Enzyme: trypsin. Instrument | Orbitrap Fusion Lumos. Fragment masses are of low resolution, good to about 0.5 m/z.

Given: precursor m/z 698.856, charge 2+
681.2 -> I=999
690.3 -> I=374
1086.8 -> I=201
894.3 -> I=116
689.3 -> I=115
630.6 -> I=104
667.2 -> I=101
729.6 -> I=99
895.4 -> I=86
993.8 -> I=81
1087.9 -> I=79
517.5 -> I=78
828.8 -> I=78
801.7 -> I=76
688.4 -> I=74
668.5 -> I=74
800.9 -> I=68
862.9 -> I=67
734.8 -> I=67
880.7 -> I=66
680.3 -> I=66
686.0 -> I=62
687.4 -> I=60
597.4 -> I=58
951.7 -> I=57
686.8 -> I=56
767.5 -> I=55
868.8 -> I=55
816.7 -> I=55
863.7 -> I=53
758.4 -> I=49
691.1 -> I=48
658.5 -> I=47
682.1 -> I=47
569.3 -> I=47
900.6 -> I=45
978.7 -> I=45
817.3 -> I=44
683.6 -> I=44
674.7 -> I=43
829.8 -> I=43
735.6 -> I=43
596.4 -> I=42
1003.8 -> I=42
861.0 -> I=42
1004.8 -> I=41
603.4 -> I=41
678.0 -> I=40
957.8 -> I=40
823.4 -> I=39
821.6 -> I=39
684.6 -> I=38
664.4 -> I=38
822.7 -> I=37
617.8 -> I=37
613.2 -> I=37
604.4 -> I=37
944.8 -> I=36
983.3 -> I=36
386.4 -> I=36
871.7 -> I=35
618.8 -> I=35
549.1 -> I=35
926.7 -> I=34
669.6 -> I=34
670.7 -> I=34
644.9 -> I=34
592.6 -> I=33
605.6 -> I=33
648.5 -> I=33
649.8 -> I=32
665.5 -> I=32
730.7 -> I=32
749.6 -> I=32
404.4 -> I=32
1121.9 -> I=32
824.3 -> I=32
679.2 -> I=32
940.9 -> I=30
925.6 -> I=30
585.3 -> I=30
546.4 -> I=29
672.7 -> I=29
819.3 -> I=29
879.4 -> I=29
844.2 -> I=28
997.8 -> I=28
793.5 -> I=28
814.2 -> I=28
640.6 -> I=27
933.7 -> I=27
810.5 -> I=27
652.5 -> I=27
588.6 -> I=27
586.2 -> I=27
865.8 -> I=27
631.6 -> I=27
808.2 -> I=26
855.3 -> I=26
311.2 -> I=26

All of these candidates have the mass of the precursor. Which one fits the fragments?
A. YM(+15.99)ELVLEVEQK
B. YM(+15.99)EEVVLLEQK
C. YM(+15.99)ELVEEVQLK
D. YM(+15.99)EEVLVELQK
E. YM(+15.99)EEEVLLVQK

Best fit: B

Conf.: high, 99%
Fragment annotation: b2 = 311.2 | y3-H2O = 386.4 | y3 = 404.4 | y4 = 517.5 | b4 = 569.3 | y5 = 630.6 | y5 M+1 = 631.6 | b5 = 668.5 | b5 M+1 = 669.6 | precursor-H2O++ = 690.3 | y6 = 729.6 | y6 M+1 = 730.7 | b6-H2O = 749.6 | b6 = 767.5 | y7 = 828.8 | y7 M+1 = 829.8 | b7 = 880.7 | y8 = 957.8 | b8 = 993.8 | y9 = 1086.8 | y9 M+1 = 1087.9